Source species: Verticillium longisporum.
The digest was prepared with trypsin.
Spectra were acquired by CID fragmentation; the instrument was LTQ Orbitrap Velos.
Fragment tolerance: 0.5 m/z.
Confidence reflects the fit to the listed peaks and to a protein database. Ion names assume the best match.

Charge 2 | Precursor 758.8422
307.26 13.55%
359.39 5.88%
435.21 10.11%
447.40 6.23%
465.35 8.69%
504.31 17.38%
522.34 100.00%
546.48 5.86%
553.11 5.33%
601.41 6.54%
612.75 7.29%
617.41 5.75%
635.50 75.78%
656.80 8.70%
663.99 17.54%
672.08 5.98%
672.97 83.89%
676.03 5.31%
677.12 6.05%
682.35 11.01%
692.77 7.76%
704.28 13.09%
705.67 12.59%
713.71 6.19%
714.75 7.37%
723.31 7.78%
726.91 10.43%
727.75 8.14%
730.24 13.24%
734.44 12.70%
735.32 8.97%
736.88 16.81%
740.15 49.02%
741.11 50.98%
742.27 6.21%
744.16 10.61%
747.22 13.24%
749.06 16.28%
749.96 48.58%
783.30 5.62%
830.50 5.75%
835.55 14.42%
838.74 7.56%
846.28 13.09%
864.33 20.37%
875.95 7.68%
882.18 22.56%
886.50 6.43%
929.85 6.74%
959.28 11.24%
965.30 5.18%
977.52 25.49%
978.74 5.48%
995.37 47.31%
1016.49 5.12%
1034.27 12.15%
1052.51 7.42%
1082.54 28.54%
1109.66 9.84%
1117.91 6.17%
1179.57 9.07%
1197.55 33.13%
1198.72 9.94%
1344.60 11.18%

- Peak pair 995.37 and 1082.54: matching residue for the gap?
  The interval measures 87.17 and matches serine (S), residue mass 87.03.

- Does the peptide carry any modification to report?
  Reportable modification: yes; carbamidomethylation on C6 and carbamidomethylation on C13.

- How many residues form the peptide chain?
  Length: 14 residues.

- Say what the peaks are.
  307.26 [y2]; 465.35 [y4]; 635.50 [y6]; 734.44 [y7]; 835.55 [y8]; 995.37 [y9]; 1082.54 [y10]; 1197.55 [y11]; 1344.60 [y12]; 672.97 [y12++]; 435.21 [b4]; 682.35 [b6]; 783.30 [b7]; 882.18 [b8]; 1052.51 [b10]; 1109.66 [b11]; 447.40 [y4-H2O]; 617.41 [y6-H2O]; 1179.57 [y11-H2O]; 864.33 [b8-H2O]; 504.31 [b5-H2O or y5-H2O]; 522.34 [y5 or b5]; 977.52 [b9-H2O or y9-H2O]; 749.96 [prec-H2O++]; 1198.72 [y11 M+1]

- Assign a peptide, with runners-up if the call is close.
  TAFDSC[+57.0215]TVLGGTC[+57.0215]K
Estimated confidence: 0.99
Other possibilities: nothing close